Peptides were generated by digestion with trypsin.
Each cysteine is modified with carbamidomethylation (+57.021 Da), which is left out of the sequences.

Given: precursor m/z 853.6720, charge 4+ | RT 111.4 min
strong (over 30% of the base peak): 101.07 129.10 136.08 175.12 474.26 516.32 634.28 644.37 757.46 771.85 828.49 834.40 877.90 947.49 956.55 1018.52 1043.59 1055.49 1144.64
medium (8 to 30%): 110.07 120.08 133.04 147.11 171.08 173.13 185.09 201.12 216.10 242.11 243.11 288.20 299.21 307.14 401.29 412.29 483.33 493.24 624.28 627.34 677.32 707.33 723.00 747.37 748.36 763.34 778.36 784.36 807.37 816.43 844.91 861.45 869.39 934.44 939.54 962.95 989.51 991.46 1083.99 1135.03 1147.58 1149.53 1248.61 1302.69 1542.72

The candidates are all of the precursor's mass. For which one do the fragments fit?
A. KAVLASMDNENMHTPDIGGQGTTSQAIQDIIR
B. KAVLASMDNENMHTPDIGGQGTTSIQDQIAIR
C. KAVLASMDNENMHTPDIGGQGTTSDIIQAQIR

The answer is A, KAVLASMDNENMHTPDIGGQGTTSQAIQDIIR. The number of matched b and y ions is 24 for A, 19 for B and 19 for C.

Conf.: 99%
Explained peaks: 757.46 y6 | 828.49 y7 | 644.37 y5 | 1043.59 y9 | 956.55 y8 | 175.12 y1 | 516.32 y4 | 877.90 b16^2 | 1144.64 y10 | 771.85 b14^2 | 1055.49 b20^2 | 101.07 imm(Q) | 934.44 b17^2 | 288.20 y2 | 991.46 b19^2 | 401.29 y3 | 483.33 b5 | 962.95 b18^2 | 216.10 int SQ | 412.29 b4 | 1083.99 b21^2 | 299.21 b3 | 816.43 b8 | 243.11 int GGQ | 939.54 y8-NH3 | 723.00 b21^3 | 763.34 b14-NH3^2 | 110.07 imm(H) | 869.39 b16-NH3^2 | 1542.72 b14 | 627.34 y5-NH3 | 1302.69 y12